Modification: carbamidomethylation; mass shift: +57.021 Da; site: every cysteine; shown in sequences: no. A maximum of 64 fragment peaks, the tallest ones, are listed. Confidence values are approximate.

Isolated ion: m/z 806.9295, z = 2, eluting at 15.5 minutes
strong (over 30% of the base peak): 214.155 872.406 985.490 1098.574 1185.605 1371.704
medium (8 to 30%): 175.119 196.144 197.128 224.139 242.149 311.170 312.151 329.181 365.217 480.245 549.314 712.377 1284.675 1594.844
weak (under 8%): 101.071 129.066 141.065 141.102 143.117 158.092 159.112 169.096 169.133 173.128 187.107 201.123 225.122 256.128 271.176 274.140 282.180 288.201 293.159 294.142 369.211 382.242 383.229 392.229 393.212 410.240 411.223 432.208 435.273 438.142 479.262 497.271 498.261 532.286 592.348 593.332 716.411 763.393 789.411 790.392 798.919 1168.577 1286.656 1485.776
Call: QLSVSLLCYNFLR (0.99)
Monoisotopic mass: 1611.8443 Da
Bond coverage: 11 of 12
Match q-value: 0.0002
Observed mass: 1611.844 Da
What each peak is:
- y1 +R, 175.119
- y2 +L, 288.201
- y3 +F, 435.273
- y4 +N, 549.314
- y5 +Y, 712.377
- y6 +C, 872.406
- y7 +L, 985.490
- y8 +L, 1098.574
- y9 +S, 1185.605
- y10 +V, 1284.675
- y11 +S, 1371.704
- b2 +QL, 242.149
- b3 +S, 329.181
- y1-NH3, 158.092
- y2-NH3, 271.176
- y4-NH3, 532.286
- y9-NH3, 1168.577
- b2-H2O, 224.139
- b2-NH3, 225.122
- b3-H2O, 311.170
- b3-NH3, 312.151
- b4-H2O, 410.240
- b4-NH3, 411.223
- b5-H2O, 497.271
- a1, 101.071
- a2, 214.155
- internal SV-CO, 159.112
- internal SV-H2O, 169.096
- internal LS-CO, 173.128
- internal SV, 187.107
- internal LS, 201.123
- internal SVS-H2O, 256.128
- internal SVS, 274.140
- internal CYN, 438.142

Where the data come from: Proteins were cut into peptides with trypsin. The mass spectrometer was Orbitrap Fusion Lumos.